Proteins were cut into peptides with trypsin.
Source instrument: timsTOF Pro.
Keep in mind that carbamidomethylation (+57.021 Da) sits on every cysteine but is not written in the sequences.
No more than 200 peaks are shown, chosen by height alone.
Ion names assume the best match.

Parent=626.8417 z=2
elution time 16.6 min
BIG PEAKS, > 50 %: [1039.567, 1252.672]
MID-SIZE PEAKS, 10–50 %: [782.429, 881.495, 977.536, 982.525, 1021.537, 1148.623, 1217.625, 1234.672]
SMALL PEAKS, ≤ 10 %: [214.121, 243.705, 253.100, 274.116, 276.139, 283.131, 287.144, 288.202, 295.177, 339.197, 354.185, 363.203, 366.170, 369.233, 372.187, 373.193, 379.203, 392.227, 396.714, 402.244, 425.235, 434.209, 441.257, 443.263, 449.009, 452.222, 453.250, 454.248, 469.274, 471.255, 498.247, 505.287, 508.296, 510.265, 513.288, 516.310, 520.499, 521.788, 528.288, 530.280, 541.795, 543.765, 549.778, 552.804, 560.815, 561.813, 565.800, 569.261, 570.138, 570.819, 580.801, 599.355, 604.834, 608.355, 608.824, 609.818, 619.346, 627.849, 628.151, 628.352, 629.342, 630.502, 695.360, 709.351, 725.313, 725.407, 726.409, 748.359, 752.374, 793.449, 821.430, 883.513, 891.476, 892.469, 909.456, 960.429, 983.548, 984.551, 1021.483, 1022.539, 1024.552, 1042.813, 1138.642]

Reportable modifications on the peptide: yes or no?
No modification to report.

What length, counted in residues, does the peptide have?
It contains 12 residues.

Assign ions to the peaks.
m/z 288.202: y2
m/z 402.244: y3
m/z 725.407: y6
m/z 363.203: y6++
m/z 782.429: y7
m/z 881.495: y8
m/z 441.257: y8++
m/z 982.525: y9
m/z 1039.567: y10
m/z 1138.642: y11
m/z 214.121: b2
m/z 372.187: b4
m/z 471.255: b5
m/z 528.288: b6
m/z 1021.537: y10-H2O
m/z 560.815: y11-H2O++
m/z 453.250: b5-H2O
m/z 510.265: b6-H2O
m/z 443.263: a5
m/z 1252.672: precursor
m/z 452.222: HSNI internal
m/z 373.193: b4 isotope
m/z 726.409: y6 isotope
m/z 1022.539: y10-H2O isotope

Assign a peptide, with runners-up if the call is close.
1. NVGTVGVHSNIR: 0.99